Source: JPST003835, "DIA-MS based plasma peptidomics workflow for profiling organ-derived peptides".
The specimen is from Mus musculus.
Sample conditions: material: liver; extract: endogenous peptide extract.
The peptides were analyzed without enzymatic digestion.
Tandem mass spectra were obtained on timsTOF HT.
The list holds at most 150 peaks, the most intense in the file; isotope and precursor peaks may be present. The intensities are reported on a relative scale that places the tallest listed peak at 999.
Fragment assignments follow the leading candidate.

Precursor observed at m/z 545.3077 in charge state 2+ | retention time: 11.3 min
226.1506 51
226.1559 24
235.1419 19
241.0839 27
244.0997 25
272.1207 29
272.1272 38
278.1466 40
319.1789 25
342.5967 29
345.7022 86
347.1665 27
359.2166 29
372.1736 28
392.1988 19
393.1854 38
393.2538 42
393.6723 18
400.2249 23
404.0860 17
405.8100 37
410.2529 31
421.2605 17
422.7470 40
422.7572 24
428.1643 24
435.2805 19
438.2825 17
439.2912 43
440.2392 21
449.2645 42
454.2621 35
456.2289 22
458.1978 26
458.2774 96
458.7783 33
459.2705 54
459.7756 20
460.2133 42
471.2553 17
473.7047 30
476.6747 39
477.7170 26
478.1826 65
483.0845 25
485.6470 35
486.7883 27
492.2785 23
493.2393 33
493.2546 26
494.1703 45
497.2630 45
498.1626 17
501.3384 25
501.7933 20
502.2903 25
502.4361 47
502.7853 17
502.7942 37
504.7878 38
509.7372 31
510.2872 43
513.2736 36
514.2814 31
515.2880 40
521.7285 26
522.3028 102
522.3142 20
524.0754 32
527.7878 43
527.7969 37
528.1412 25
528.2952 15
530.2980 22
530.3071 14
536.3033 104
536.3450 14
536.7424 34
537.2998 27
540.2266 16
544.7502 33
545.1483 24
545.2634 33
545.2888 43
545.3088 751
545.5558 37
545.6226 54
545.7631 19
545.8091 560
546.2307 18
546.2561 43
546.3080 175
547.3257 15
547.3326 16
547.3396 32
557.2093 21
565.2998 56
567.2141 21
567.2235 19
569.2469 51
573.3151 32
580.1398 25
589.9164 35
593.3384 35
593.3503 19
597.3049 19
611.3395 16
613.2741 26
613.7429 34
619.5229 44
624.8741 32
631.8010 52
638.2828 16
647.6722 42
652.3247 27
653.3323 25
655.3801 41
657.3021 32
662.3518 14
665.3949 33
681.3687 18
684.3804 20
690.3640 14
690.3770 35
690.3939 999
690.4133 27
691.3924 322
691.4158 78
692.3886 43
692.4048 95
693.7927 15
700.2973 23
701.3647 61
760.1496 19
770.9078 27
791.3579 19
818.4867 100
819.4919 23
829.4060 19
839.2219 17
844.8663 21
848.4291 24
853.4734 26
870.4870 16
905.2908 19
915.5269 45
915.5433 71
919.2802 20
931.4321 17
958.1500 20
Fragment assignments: 272.13 = b3 | 345.70 = y6^2 | 392.20 = y3-NH3 | 400.22 = b4 | 410.25 = b8-H2O^2 | 438.28 = int PALR | 458.28 = y8^2 | 458.78 = y8^2+i | 492.28 = b9-NH3^2 | 497.26 = b5 | 501.79 = y9^2 | 502.29 = y9^2+i | 522.30 = y4 | 536.30 = prec-H2O^2 | 545.31 = prec^2 | 593.34 = y5 | 690.39 = y6 | 691.39 = y6+i | 818.49 = y7 | 819.49 = y7+i | 915.54 = y8
What it could be: {"SSPKPALRYA": "confident, 99%"}
Molecular formula: C49H80N14O14
Mass error: +2.8 ppm
Matched intensity: 39%
Precursor neutral mass: 1088.601 Da
Order taken from the database: L7-A10